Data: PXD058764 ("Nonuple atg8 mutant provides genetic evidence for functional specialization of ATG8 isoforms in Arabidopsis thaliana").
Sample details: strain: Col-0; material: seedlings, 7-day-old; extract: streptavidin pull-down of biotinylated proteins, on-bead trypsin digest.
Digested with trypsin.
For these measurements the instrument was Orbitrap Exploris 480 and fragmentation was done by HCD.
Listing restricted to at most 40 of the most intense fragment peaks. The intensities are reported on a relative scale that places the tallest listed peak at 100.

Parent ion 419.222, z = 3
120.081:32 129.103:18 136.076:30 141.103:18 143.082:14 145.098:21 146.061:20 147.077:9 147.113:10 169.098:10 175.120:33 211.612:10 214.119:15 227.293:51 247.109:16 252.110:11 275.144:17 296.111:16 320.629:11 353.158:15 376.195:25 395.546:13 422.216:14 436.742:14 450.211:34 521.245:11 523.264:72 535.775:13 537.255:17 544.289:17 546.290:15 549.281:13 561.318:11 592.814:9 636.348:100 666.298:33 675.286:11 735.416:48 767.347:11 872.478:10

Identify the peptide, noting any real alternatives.
APTNHVLFSNR - almost certain, 99%

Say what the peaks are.
y1 (175.120); y3 (376.195); y4 (523.264); y5 (636.348); y6 (735.416); y7 (872.478); y7²⁺ (436.742); y9²⁺ (544.289); y10²⁺ (592.814); y10³⁺ (395.546); b2 (169.098); b5 (521.245); y9-NH3²⁺ (535.775); a2 (141.103); NH internal (252.110); TNH internal (353.158); PTNH internal (450.211); PTNHV internal (549.281); imm F (120.081)